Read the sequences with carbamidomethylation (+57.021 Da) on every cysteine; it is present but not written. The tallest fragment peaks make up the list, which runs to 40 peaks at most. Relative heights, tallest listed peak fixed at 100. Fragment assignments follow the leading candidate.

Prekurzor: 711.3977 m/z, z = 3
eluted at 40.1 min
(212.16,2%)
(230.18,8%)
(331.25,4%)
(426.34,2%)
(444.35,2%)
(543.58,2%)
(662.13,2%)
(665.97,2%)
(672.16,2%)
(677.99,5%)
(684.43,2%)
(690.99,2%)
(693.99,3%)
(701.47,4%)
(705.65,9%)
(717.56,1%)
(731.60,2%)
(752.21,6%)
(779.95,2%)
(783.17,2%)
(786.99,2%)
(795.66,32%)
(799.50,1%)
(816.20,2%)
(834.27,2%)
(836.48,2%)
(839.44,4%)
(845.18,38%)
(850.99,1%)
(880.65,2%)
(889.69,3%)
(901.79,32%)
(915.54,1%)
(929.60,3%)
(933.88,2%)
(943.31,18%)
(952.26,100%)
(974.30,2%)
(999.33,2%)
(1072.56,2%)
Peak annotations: 665.97 y11²⁺, 701.47 y12²⁺ +A, 752.21 y13²⁺ +T, 795.66 y14²⁺ +S, 845.18 y15²⁺ +V, 901.79 y16²⁺ +I, 952.26 y17²⁺ +T, 677.99 y18³⁺ +K, 230.18 b2 +TK, 331.25 b3 +T, 444.35 b4 +I, 943.31 y17-H2O²⁺, 705.65 parent-H2O³⁺
Assignment: TKTIVSTAQITQTTQRQAR
Confidence in the match: 0.90
Alternatives: -
Mods: none
Calculated monoisotopic mass: 2131.1709 Da
Intensity explained: 84%
Bond coverage: 8 of 18
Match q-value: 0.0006
From protein: Titin (TTN, A0ABM5EUM0)
Residues: 205-223
Taxon: Pogona vitticeps
Observed mass: 2131.171 Da
Residues whose order the peaks leave open: Q9-R19

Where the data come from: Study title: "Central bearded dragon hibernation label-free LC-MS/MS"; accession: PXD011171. The sample comes from Pogona vitticeps. Digestion was done with trypsin. Analysis was carried out on Orbitrap Fusion Lumos. Fragments were measured at unit resolution, so match them within 0.5 m/z.